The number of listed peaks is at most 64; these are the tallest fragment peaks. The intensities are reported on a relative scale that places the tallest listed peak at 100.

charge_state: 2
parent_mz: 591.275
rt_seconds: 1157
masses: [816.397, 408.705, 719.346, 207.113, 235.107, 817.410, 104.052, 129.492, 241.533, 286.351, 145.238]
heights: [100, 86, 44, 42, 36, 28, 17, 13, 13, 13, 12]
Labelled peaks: y_6 719.346; y_7 +P 816.397; y_7^2 408.705; b_2 +SF 235.107; a_2 207.113; immonium M 104.052
Call: SFMPPTQSMR
Confidence: strong
Matched intensity: 81%
Bond coverage: 3 of 9
Neutral mass: 1180.535 Da
Residues the ladder does not order: S1-F2, P5-R10

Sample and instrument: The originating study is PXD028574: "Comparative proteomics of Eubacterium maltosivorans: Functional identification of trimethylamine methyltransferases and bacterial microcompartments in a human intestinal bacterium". Organism of origin: Eubacterium maltosivorans. Sample conditions: material: cells; medium: basal medium with 2.5 g/L peptone and 2.5 g/L yeast extract; time: late exponential phase. Cleavage enzyme: trypsin. MS instrument: Orbitrap Exploris 480 | fragmentation: HCD.